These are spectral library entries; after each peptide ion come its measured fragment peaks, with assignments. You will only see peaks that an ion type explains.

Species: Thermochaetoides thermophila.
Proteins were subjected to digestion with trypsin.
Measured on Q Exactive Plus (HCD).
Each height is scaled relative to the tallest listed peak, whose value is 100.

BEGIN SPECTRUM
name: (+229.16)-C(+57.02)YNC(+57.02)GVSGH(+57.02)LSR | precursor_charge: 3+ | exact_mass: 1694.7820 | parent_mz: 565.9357
884.358 (53) "b5"
869.455 (28) "y8"
827.337 (9) "b4"
812.433 (15) "y7"
713.368 (100) "y6"
667.306 (29) "b3"
626.337 (29) "y5"
569.314 (17) "y4"
560.256 (11) "precursor-NH3+++"
553.263 (16) "b2"
390.199 (20) "b1"
375.234 (20) "y3"
357.187 (27) "y6++"
313.671 (10) "y5++"
285.161 (10) "y4++"
262.150 (10) "y2"
230.169 (36) "intact tag"
175.118 (23) "y1"
136.075 (15) "immonium Y"
133.043 (12) "immonium C(cam)"
110.071 (23) "immonium H"
END SPECTRUM
Confidence: very likely